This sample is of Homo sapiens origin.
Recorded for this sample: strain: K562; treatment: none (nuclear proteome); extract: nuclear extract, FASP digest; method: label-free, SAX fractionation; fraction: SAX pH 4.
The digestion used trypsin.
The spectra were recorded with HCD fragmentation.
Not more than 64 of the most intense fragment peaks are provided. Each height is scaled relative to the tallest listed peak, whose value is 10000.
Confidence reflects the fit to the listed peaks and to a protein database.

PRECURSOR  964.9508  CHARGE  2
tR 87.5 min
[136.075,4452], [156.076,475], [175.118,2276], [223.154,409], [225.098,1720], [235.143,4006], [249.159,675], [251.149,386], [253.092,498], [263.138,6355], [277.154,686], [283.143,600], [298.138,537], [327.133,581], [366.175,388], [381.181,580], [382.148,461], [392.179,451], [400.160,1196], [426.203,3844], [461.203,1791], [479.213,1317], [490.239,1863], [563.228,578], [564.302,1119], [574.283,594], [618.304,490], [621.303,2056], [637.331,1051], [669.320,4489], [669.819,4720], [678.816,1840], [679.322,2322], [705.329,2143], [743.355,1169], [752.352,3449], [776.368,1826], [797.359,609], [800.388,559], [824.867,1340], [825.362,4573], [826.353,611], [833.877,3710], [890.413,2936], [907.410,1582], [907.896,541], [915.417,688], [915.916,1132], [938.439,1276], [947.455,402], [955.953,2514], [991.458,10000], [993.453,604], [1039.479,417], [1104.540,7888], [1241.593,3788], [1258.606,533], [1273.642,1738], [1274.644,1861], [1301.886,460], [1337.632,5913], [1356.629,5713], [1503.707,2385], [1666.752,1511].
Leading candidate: VYYFN(deam)HITNASQWER (confidence 99%)
Modified residues: deamidation on N5; Theoretical neutral mass: 1927.8853 Da; Error: +0.9 ppm; Matched intensity: 77%; Bond coverage: 13 of 14; Source protein: Peptidyl-prolyl cis-trans isomerase NIMA-interacting 1 (PIN1, Q13526); Position in protein: 22-36; Protein's organism: Homo sapiens; Measured neutral mass: 1927.887 Da
Peak labels:
[136.075,4452] imm. Y, [156.076,475] none, [175.118,2276] y1, [223.154,409] HI-CO internal, [225.098,1720] N(deam)H-CO internal, [235.143,4006] a2, [249.159,675] none, [251.149,386] HI internal, [253.092,498] N(deam)H internal, [263.138,6355] b2, [277.154,686] none, [283.143,600] none, [298.138,537] none, [327.133,581] YY internal, [366.175,388] N(deam)HI internal, [381.181,580] none, [382.148,461] none, [392.179,451] none, [400.160,1196] FN(deam)H internal, [426.203,3844] b3, [461.203,1791] none, [479.213,1317] none, [490.239,1863] y3, [563.228,578] YFN(deam)H internal, [564.302,1119] none, [574.283,594] none, [618.304,490] y4, [621.303,2056] y10++, [637.331,1051] none, [669.320,4489] none, [669.819,4720] y11-H2O++, [678.816,1840] y11++, [679.322,2322] y11++ 13C, [705.329,2143] y5, [743.355,1169] y12-H2O++, [752.352,3449] y12++, [776.368,1826] y6, [797.359,609] a6, [800.388,559] none, [824.867,1340] y13-H2O++, [825.362,4573] b6, [826.353,611] none, [833.877,3710] y13++, [890.413,2936] y7, [907.410,1582] none, [907.896,541] none, [915.417,688] y14++, [915.916,1132] y14++ 13C, [938.439,1276] b7, [947.455,402] none, [955.953,2514] prec-H2O++, [991.458,10000] y8, [993.453,604] none, [1039.479,417] b8, [1104.540,7888] y9, [1241.593,3788] y10, [1258.606,533] none, [1273.642,1738] none, [1274.644,1861] none, [1301.886,460] none, [1337.632,5913] none, [1356.629,5713] y11, [1503.707,2385] y12, [1666.752,1511] y13.